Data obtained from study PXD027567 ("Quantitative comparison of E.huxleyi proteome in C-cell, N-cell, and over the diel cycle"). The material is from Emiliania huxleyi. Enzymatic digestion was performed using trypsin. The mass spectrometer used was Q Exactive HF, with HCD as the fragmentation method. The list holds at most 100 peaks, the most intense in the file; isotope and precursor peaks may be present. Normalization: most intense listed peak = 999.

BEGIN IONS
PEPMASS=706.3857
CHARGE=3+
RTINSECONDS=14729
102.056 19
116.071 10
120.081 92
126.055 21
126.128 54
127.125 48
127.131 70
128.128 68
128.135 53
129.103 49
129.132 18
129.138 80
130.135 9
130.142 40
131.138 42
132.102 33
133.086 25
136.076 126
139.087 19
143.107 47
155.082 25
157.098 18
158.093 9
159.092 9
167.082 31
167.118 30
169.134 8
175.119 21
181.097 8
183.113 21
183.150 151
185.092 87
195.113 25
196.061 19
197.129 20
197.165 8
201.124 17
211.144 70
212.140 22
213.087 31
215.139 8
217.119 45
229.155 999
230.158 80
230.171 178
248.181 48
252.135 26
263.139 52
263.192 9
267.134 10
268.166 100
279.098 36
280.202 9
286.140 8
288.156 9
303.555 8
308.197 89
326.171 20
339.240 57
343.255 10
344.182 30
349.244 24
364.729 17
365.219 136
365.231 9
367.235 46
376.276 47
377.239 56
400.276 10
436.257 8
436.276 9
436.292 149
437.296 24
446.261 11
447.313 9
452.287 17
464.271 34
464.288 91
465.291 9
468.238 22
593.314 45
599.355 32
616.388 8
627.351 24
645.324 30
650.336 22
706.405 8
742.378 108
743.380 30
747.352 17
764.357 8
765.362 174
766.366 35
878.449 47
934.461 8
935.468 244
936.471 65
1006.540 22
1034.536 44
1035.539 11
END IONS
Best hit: (+229.16)-FSEGDIGVLPPLGVYDPL
Match confidence: low, 50%
Also possible: (+229.16)-FSEGDLGVLPPLGVYDPL - low, 50%
I/L variants: identical fragment masses.
Identified fragments (first sequence):
102.056	imm E
120.081	imm F
126.128	reporter
127.125	reporter
127.131	reporter
128.128	reporter
128.135	reporter
129.103	int GV-28
129.132	reporter
129.138	reporter
130.135	reporter
130.142	reporter
131.138	reporter
132.102	y1
136.076	imm Y
157.098	int GV
167.118	int PP-28
185.092	int DP-28
195.113	int PP
211.144	y2-18
213.087	int DP
229.155	y2
230.158	y2 iso1
230.171	whole tag
263.139	int VY
268.166	int PLG
279.098	int YD
286.140	int GDI
308.197	int LPP
326.171	y3-18
344.182	y3
349.244	a1
365.219	int PPLG
367.235	int GVLP
377.239	b1
436.276	a2
446.261	b2-18
464.271	b2
464.288	int PPLGV
465.291	int PPLGV iso1
593.314	b3
627.351	int PPLGVY
645.324	y6-18
650.336	b4
747.352	b5-18
765.362	b5
766.366	b5 iso1
878.449	b6
935.468	b7
936.471	b7 iso1
1006.540	a8
1034.536	b8
1035.539	b8 iso1